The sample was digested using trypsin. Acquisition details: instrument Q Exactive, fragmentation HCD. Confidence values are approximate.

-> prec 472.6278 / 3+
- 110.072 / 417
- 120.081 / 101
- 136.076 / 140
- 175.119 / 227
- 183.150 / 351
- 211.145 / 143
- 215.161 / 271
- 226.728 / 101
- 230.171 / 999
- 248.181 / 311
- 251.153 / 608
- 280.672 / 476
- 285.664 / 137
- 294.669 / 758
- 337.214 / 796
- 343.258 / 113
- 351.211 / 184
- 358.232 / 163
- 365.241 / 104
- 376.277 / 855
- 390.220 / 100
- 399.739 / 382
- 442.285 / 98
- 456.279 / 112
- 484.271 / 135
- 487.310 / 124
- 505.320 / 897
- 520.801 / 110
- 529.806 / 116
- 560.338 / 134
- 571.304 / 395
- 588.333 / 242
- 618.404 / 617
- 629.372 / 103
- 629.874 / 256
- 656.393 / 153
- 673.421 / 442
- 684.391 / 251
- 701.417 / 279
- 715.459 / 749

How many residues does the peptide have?
Number of residues: 9.

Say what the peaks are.
376.277 = y1, 505.320 = y2, 618.404 = y3, 715.459 = y4, 358.232 = y4++, 487.310 = y2-H2O, 230.171 = intact tag

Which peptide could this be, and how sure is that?
[TMT6plex]-SPSLSPLEK[TMT6plex] (high, 98%)